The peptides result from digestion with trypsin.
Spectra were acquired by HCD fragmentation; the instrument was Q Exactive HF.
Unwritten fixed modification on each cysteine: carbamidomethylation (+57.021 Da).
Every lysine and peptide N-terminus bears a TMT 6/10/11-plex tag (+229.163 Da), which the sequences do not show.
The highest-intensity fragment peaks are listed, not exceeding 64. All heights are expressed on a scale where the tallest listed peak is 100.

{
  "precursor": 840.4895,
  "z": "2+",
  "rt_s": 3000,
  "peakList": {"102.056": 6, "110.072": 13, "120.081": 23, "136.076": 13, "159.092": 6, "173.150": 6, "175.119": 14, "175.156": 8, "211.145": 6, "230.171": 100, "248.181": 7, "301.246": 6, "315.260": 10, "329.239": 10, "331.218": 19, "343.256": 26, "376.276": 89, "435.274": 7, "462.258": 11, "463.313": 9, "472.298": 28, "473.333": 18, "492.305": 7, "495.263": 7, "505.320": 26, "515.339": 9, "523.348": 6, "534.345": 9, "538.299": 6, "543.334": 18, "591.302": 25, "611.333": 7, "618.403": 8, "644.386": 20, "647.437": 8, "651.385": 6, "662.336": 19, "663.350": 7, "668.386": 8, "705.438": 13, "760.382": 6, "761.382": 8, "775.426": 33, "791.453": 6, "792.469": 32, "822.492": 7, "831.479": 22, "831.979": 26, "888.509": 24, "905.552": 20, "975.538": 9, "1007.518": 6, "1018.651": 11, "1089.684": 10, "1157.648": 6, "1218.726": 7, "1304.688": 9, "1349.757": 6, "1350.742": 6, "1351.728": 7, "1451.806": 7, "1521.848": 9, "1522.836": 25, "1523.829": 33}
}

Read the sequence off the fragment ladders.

Precursor record: m/z 840.4895 | charge 2+ | neutral mass 1678.964 Da.

y series, C-terminal end first, starting from the mass of water plus a proton (19.018):
y1 376.276: +357.258 = K(+229.16)
y2 505.320: +129.044 = E
y3 618.403: +113.083 = L/I
y4 705.438: +87.035 = S
y5 792.469: +87.031 = S
y6 905.552: +113.083 = L/I
y8 1089.684: +184.132 = possibly A + L/I
y9 1218.726: +129.042 = E
y10 1349.757: +131.031 = M
From the final y ion to the whole peptide (MH+): 330.21 = T with the terminal +229.16

Take a proton (1.007) as the start and read the b series from the N-terminus:
b1 331.218: +330.211 = T with the terminal +229.16
b2 462.258: +131.040 = M
b3 591.302: +129.044 = E
b4 662.336: +71.034 = A
b5 775.426: +113.090 = L/I
b6 888.509: +113.083 = L/I
b7 975.538: +87.029 = S
b ion 1304.688: +329.150 = a gap, left open
Subtracting water and the last b ion from MH+: 357.27 = K(+229.16)

The matched peptide is TMEALLSSIEK, calculated mass 1678.958 Da. The masses do not tell L from I, so that choice is not read from the ladders.

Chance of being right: 99%
Matched peaks: Imm-E (102.056); tag ion (230.171); b1 (331.218); y1 (376.276); b2 (462.258); y2 (505.320); b3 (591.302); y3 (618.403); b4 (662.336); y4 (705.438); b5 (775.426); y5 (792.469); precursor-H2O(2+) (831.479); precursor-NH3(2+) (831.979); b6 (888.509); y6 (905.552); b7 (975.538); y8 (1089.684); b9-H2O (1157.648); y9 (1218.726); b10 (1304.688); y10 (1349.757)